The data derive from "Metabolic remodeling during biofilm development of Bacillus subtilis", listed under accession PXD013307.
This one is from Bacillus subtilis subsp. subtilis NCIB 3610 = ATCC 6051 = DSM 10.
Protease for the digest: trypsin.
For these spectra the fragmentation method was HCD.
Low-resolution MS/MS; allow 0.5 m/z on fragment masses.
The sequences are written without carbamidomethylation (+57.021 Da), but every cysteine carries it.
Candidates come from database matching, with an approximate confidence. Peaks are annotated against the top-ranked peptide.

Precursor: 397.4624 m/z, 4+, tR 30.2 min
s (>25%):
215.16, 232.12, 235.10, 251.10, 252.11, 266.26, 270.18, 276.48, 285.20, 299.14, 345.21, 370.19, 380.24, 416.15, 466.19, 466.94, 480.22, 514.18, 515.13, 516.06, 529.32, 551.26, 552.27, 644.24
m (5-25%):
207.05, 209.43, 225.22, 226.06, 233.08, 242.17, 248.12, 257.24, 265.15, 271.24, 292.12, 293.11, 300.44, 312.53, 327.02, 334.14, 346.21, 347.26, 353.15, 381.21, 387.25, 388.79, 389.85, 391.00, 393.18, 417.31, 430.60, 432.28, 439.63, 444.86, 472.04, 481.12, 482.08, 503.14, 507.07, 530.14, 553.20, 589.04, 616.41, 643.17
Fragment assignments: y4+ = 416.15 | y3+ = 345.21 | b2+ = 266.26 | y2+ = 232.12 | y5+ = 529.32 | b8++ = 480.22 | b3+ = 353.15 | y4+ iso1 = 417.31 | b7++ = 444.86 | b2-H2O+ = 248.12
Plausible peptides:
  HQSKDEYAVIAIGR | secure, 99%
Theoretical neutral mass: 1585.8213 Da; Precursor error: -0.5 ppm; Explained intensity: 23%; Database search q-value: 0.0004; Taxon: Bacillus subtilis; Precursor neutral mass: 1585.820 Da; Stretches of unproven order: H1-Q2, K4-Y7, G13-R14